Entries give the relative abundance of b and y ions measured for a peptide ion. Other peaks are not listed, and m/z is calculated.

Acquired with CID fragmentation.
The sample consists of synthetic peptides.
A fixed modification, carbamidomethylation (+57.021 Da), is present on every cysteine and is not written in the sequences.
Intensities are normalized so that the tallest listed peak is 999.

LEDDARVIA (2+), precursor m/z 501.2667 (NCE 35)
203.139 : 50 "y2+"
243.134 : 310 "b2+"
302.207 : 10 "y3+"
350.667 : 10 "b6++"
358.161 : 80 "b3+"
400.201 : 300 "b7++"
444.725 : 10 "y8++"
456.743 : 999 "b8++"
458.309 : 70 "y4+"
473.188 : 60 "b4+"
529.346 : 110 "y5+"
544.225 : 20 "b5+"
644.373 : 90 "y6+"
700.326 : 90 "b6+"
759.400 : 809 "y7+"
799.394 : 430 "b7+"
888.442 : 50 "y8+"
912.479 : 40 "b8+"

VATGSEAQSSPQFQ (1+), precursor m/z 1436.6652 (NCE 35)
519.256 : 500 "y4+"
606.288 : 200 "y5+"
616.294 : 20 "b7+"
693.320 : 70 "y6+"
744.352 : 170 "b8+"
821.379 : 60 "y7+"
831.384 : 80 "b9+"
918.416 : 629 "b10+"
1021.458 : 10 "y9+"
1108.491 : 20 "y10+"
1143.528 : 360 "b12+"
1290.596 : 999 "b13+"

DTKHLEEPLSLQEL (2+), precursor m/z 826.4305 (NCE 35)
389.203 : 70 "y3+"
482.236 : 10 "b4+"
502.287 : 40 "y4+"
532.275 : 20 "b9++"
575.791 : 30 "b10++"
589.319 : 70 "y5+"
595.320 : 120 "b5+"
632.333 : 110 "b11++"
696.362 : 380 "b12++"
702.403 : 20 "y6+"
718.393 : 40 "y12++"
724.362 : 280 "b6+"
760.883 : 999 "b13++"
768.917 : 280 "y13++"
799.456 : 849 "y7+"
853.405 : 669 "b7+"
928.499 : 190 "y8+"
950.458 : 20 "b8+"
1057.541 : 60 "y9+"
1063.542 : 380 "b9+"
1150.574 : 170 "b10+"
1170.625 : 40 "y10+"
1263.658 : 300 "b11+"
1307.684 : 70 "y11+"
1391.717 : 80 "b12+"

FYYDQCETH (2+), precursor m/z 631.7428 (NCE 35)
257.124 : 30 "y2+"
311.139 : 360 "b2+"
386.167 : 40 "y3+"
474.202 : 80 "b3+"
476.677 : 170 "y7++"
546.198 : 150 "y4+"
558.209 : 100 "y8++"
589.229 : 130 "b4+"
674.256 : 110 "y5+"
717.288 : 40 "b5+"
789.283 : 370 "y6+"
877.319 : 20 "b6+"
952.346 : 999 "y7+"
1006.361 : 10 "b7+"
1107.409 : 10 "b8+"
1115.410 : 20 "y8+"

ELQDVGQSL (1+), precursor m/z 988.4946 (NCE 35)
347.193 : 20 "y3+"
371.193 : 50 "b3+"
404.214 : 30 "y4+"
486.219 : 120 "b4+"
503.282 : 160 "y5+"
585.288 : 879 "b5+"
618.309 : 190 "y6+"
642.309 : 300 "b6+"
746.368 : 270 "y7+"
770.368 : 889 "b7+"
857.400 : 999 "b8+"
859.452 : 20 "y8+"

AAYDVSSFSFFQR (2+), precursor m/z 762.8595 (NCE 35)
303.178 : 100 "y2+"
306.145 : 20 "b3+"
421.172 : 130 "b4+"
450.246 : 320 "y3+"
503.243 : 10 "y8++"
520.240 : 360 "b5+"
597.314 : 400 "y4+"
607.272 : 150 "b6+"
684.346 : 759 "y5+"
691.822 : 210 "y11++"
694.304 : 130 "b7+"
831.415 : 360 "y6+"
841.373 : 320 "b8+"
918.447 : 440 "y7+"
928.405 : 170 "b9+"
1005.479 : 999 "y8+"
1075.473 : 80 "b10+"
1104.547 : 120 "y9+"
1219.574 : 80 "y10+"
1222.542 : 80 "b11+"
1350.600 : 90 "b12+"

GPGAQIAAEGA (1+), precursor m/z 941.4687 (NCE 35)
411.199 : 90 "b5+"
524.283 : 140 "b6+"
531.277 : 20 "y6+"
595.320 : 270 "b7+"
659.336 : 50 "y7+"
666.357 : 440 "b8+"
795.400 : 999 "b9+"
852.421 : 270 "b10+"
884.447 : 10 "y10+"

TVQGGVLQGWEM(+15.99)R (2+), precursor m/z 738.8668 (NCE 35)
322.154 : 60 "y2+"
329.182 : 30 "b3+"
386.203 : 10 "b4+"
443.225 : 20 "b5+"
451.197 : 180 "y3+"
542.293 : 150 "b6+"
574.779 : 10 "y10++"
637.276 : 230 "y4+"
638.809 : 999 "y11++"
655.377 : 120 "b7+"
688.343 : 20 "y12++"
694.298 : 689 "y5+"
783.436 : 200 "b8+"
822.356 : 410 "y6+"
840.457 : 70 "b9+"
935.440 : 589 "y7+"
1026.537 : 130 "b10+"
1034.509 : 70 "y8+"
1091.530 : 130 "y9+"
1148.552 : 360 "y10+"
1155.579 : 70 "b11+"
1276.610 : 60 "y11+"
1302.615 : 30 "b12+"

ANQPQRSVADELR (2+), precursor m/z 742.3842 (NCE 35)
288.203 : 430 "y2+"
314.146 : 20 "b3+"
417.246 : 559 "y3+"
532.273 : 40 "y4+"
534.265 : 20 "b10++"
585.815 : 70 "y10++"
598.786 : 20 "b11++"
603.310 : 70 "y5+"
649.844 : 20 "y11++"
695.358 : 50 "b6+"
702.378 : 50 "y6+"
706.866 : 30 "y12++"
782.390 : 20 "b7+"
789.410 : 110 "y7+"
881.459 : 50 "b8+"
952.496 : 80 "b9+"
1067.523 : 999 "b10+"
1196.565 : 490 "b11+"
1309.650 : 110 "b12+"